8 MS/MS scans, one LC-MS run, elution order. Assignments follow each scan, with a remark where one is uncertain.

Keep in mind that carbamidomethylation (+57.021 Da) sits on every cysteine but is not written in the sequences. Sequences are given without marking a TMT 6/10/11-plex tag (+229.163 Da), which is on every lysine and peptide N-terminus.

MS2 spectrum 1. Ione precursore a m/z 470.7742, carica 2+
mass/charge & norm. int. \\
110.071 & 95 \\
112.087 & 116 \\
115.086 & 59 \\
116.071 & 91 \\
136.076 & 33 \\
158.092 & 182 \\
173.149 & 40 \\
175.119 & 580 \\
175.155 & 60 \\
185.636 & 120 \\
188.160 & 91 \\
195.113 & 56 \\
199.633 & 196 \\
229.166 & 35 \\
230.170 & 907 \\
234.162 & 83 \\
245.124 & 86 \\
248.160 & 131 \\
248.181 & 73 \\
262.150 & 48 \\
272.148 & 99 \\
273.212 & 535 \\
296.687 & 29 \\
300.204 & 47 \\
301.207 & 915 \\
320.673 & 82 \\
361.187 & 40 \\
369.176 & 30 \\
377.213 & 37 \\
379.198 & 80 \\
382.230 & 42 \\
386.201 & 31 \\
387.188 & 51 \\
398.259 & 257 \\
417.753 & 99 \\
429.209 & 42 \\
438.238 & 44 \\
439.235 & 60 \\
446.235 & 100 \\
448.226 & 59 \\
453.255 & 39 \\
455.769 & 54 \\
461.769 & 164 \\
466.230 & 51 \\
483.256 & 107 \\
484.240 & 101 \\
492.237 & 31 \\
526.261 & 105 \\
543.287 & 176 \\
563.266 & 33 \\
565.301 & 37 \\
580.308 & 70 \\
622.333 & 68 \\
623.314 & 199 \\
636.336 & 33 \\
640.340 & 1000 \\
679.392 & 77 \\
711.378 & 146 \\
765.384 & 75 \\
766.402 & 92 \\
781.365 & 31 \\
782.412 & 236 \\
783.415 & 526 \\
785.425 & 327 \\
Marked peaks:
y1 +R: 175.119
y2 +S: 262.150
y4 +PS: 446.235
y5 +P: 543.287
y5++: 272.148
y6 +P: 640.340
y6++: 320.673
b1 +A: 301.207
b2 +P: 398.259
b5 +PPS: 679.392
y1-NH3: 158.092
y2-NH3: 245.124
y4-NH3: 429.209
y5-NH3: 526.261
y6-H2O: 622.333
y6-NH3: 623.314
a1: 273.212
precursor-H2O++: 461.769
internal PP: 195.113
internal PPSS: 369.176
internal PPPS: 379.198
internal PPPSS: 466.230
imm R-NH3: 112.087
tag ion: 230.170
Likeliest peptide: APPPSSR (low)

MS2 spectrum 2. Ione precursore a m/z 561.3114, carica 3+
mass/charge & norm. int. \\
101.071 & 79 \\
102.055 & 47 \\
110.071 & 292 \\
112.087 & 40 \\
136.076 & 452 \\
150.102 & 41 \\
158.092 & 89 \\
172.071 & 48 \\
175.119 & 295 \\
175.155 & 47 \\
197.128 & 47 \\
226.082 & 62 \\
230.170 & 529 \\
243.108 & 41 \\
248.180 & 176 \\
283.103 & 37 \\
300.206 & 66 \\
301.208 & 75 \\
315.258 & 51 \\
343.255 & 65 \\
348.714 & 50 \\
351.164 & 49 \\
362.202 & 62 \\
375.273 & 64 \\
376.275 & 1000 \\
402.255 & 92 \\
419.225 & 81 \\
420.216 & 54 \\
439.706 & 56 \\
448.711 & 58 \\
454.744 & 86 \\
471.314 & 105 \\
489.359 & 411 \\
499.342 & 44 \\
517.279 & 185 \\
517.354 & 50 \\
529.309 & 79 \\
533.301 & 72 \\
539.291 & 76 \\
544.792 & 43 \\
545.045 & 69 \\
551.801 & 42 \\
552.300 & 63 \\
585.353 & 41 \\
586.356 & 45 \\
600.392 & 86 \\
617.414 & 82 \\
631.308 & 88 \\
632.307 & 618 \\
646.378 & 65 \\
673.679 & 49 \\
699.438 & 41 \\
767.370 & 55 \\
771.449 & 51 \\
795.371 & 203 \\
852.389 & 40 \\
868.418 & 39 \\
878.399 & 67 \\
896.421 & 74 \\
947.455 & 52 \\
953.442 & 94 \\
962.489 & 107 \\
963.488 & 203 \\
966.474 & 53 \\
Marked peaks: none
Likeliest peptide: unknown

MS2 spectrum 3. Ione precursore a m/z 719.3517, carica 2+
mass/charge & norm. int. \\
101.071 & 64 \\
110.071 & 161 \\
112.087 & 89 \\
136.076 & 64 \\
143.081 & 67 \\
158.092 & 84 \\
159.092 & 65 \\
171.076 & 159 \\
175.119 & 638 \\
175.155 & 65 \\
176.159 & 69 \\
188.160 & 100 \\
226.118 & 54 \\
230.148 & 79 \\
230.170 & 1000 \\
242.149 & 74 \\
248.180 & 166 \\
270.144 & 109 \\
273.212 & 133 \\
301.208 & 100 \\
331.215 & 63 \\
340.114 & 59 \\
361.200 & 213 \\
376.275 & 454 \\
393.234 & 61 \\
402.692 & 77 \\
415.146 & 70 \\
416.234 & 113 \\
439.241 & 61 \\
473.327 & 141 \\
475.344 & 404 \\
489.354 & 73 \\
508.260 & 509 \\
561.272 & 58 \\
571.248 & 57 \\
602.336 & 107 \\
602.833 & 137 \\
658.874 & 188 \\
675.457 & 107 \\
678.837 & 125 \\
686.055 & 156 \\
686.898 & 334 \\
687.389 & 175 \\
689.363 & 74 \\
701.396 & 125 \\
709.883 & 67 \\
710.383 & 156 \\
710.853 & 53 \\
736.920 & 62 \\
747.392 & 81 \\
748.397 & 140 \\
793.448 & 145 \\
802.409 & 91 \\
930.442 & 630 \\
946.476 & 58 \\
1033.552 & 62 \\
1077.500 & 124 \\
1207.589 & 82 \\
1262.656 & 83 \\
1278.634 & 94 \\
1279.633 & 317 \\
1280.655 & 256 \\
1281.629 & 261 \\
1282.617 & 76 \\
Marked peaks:
y1 +R: 175.119
y2 +W: 361.200
y7: 930.442
b1 +Y: 393.234
b2 +D: 508.260
b7: 1077.500
y1-NH3: 158.092
imm Q: 101.071
imm R-NH3: 112.087
imm Y: 136.076
imm W: 159.092
tag ion: 230.170
Likeliest peptide: YDPQTNEWR (low)

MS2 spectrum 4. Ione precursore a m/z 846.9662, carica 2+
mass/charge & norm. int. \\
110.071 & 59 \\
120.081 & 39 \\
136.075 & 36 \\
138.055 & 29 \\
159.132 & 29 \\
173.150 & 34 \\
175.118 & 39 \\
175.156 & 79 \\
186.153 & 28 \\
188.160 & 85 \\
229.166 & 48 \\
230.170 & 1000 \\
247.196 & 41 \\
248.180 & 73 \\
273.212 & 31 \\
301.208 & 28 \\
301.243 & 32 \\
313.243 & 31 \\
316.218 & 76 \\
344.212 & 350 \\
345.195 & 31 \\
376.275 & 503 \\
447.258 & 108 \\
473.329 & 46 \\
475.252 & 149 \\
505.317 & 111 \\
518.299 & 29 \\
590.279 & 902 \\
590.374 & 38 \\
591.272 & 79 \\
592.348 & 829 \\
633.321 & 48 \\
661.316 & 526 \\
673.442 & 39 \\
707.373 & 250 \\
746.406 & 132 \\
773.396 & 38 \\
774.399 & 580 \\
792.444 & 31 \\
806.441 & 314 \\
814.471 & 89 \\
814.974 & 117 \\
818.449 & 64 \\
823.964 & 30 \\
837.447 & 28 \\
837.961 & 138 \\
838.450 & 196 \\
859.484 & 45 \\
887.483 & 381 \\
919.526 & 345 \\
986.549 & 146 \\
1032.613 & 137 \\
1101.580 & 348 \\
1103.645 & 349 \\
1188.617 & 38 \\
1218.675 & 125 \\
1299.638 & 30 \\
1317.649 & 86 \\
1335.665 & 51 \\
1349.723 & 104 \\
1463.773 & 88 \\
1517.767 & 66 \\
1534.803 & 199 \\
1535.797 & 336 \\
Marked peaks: none
Likeliest peptide: no confident match

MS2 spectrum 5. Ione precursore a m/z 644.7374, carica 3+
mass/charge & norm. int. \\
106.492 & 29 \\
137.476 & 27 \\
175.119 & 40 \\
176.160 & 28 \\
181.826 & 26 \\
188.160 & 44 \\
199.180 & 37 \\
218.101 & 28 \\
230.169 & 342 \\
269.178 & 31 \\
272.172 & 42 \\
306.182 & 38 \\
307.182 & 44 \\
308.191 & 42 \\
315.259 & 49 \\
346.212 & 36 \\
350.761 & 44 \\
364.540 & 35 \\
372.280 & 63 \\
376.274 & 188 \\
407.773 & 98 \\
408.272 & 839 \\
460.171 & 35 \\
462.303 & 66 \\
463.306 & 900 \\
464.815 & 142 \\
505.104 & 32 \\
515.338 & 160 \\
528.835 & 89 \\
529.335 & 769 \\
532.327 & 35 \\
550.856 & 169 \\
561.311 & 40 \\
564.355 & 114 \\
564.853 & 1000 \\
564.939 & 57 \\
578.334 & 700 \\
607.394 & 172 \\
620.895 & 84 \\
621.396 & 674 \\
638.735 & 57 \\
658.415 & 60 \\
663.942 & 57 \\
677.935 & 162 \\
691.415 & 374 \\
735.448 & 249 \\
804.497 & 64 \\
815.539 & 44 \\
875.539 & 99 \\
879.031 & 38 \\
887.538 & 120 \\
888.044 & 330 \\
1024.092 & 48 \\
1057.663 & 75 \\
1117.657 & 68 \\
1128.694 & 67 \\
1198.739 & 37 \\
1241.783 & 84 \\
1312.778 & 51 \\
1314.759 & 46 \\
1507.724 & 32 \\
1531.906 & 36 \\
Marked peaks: none
Likeliest peptide: not identified

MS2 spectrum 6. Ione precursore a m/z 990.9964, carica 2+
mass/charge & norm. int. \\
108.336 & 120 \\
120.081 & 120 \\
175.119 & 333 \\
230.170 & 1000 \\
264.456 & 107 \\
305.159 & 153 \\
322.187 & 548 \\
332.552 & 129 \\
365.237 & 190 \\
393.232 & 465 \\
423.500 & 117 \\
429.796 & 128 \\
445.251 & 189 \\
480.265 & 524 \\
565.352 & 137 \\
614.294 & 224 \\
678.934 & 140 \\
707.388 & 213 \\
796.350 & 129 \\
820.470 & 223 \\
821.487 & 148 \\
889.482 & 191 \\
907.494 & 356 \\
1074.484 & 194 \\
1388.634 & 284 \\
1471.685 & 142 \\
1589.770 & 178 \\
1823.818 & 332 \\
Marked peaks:
y1 +R: 175.119
y2 +F: 322.187
y4 +YE: 614.294
y8: 1074.484
y12: 1388.634
b1 +Y: 393.232
b2 +S: 480.265
b5 +IGG: 707.388
b6 +L: 820.470
b7 +S: 907.494
y2-NH3: 305.159
b7-H2O: 889.482
a1: 365.237
a3: 565.352
imm F: 120.081
tag ion: 230.170
Likeliest peptide: YSIGGLSPFSEYEFR (very high)
Order not shown by the fragments: P8-E11, Y12-E13

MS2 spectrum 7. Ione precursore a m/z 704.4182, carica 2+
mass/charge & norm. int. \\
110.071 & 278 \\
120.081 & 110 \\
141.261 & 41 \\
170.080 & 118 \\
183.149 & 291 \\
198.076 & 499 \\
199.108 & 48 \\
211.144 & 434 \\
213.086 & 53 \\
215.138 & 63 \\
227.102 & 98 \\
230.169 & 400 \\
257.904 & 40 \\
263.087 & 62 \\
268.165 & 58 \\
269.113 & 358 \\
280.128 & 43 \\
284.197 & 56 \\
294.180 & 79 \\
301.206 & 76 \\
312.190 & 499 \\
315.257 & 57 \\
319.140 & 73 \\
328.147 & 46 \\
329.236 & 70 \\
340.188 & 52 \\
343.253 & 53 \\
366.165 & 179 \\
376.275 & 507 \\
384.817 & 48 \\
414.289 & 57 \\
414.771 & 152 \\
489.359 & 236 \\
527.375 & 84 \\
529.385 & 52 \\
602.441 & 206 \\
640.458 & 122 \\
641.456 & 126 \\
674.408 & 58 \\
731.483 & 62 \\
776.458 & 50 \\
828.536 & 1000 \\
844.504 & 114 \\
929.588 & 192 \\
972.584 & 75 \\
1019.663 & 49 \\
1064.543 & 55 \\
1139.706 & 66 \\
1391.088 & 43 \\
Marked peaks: none
Likeliest peptide: no peptide assigned

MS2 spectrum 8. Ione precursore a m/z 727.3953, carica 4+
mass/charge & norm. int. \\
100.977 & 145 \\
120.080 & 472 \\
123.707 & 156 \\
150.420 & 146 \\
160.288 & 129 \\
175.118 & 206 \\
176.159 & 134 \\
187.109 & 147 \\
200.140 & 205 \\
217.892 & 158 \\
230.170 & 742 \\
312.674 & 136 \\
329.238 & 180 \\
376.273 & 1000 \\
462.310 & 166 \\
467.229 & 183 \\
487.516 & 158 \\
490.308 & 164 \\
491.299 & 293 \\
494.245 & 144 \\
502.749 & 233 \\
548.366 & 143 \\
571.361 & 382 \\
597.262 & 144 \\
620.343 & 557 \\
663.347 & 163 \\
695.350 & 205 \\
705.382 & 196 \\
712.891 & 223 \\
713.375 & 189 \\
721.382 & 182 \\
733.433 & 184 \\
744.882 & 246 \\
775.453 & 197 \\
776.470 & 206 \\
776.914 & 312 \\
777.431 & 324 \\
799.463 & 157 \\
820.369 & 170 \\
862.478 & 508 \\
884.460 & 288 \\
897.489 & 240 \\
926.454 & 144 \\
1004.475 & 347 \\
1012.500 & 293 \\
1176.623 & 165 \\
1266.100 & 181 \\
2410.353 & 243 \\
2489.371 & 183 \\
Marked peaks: none
Likeliest peptide: not identified

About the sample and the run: The sample material stems from Gallus gallus. The sample: strain: specific-pathogen-free chicken; material: bursa of Fabricius; fraction: 5. Digestion: trypsin. Instrument and fragmentation method: Q Exactive Plus, HCD.